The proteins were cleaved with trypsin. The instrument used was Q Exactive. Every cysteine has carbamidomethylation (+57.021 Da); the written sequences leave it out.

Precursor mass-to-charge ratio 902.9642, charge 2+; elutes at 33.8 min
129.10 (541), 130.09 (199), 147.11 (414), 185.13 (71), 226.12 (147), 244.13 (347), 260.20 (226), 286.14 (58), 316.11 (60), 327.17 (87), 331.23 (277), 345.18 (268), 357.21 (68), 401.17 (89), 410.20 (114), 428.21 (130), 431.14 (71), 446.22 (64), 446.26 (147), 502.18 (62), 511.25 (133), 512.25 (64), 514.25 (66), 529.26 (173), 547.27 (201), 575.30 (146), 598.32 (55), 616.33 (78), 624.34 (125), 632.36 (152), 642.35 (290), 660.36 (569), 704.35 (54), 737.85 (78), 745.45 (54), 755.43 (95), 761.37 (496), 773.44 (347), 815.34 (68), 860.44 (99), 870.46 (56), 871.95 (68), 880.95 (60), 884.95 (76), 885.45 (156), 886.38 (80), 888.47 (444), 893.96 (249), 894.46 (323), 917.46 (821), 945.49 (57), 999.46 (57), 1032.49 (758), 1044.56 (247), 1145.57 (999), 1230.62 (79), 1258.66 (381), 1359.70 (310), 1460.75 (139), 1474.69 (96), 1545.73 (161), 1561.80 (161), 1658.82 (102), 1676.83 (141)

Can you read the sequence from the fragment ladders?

The precursor has m/z 902.9642 and charge 2+, which gives a neutral mass of 1803.914 Da.

The y-ion series, read from the C-terminus, with a start of 19.018 (water plus a proton):
y1 147.11: +128.09 = K
y2 260.20: +113.09 = L/I
y3 331.23: +71.03 = A
y4 446.26: +115.03 = D
y5 575.30: +129.04 = E
y6 704.35: +129.05 = E
y7 761.37: +57.02 = G
y8 860.44: +99.07 = V
y9 917.46: +57.02 = G
y10 1032.49: +115.03 = D
y11 1145.57: +113.08 = L/I
y12 1258.66: +113.09 = L/I
y14 1460.75: +202.09 = a mass that would fit A + M, or T + T
y15 1561.80: +101.05 = T
y16 1676.83: +115.03 = D
From the end of the y ladder to the whole peptide (MH+): 128.09 = K

b ladder, starting at 1.007 for a proton, read from the N-terminus:
b2 244.13: +243.12 = a mass that would fit D + K, or R + S
b3 345.18: +101.05 = T
b5 547.27: +202.09 = a mass that would fit A + M, or T + T
b6 660.36: +113.09 = L/I
b7 773.44: +113.08 = L/I
b8 888.47: +115.03 = D
b9 945.49: +57.02 = G
b10 1044.56: +99.07 = V
b? 1230.62: +186.06 = a mass that would fit W, or A + D, or E + G
b? 1474.69: +244.07 = a mass that would fit D + E, or M(+15.99) + P
b? 1545.73: +71.04 = A
b? 1658.82: +113.09 = L/I
What is left from the last b ion to MH+ less water: 128.09 = K

Combined: KDT<gap 202.09>LLDGVGEEDALK. These steps give only the mass of each gap. L = Leu or Ile.

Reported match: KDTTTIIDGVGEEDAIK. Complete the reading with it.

TT weighs 202.095, for the gap of 202.09.
Total: 1803.910 Da calculated, 1803.914 Da from the precursor.

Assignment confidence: 99%
Ions assigned:
  129.10 y1-H2O
  130.09 y1-NH3
  147.11 y1
  185.13 internal-AI
  226.12 b2-H2O
  244.13 b2
  260.20 y2
  286.14 internal-IDG
  316.11 internal-GEE
  327.17 b3-H2O
  331.23 y3
  345.18 b3
  428.21 b4-H2O
  431.14 internal-GEED
  446.26 y4
  529.26 b5-H2O
  547.27 b5
  575.30 y5
  632.36 a6
  642.35 b6-H2O
  660.36 b6
  704.35 y6
  737.85 b14²⁺
  745.45 a7
  755.43 b7-H2O
  761.37 y7
  773.44 b7
  860.44 y8
  870.46 b8-H2O
  888.47 b8
  893.96 parent-H2O²⁺
  894.46 parent-NH3²⁺
  917.46 y9
  945.49 b9
  1032.49 y10
  1044.56 b10
  1145.57 y11
  1230.62 b12
  1258.66 y12
  1460.75 y14
  1474.69 b14
  1545.73 b15
  1561.80 y15
  1658.82 b16
  1676.83 y16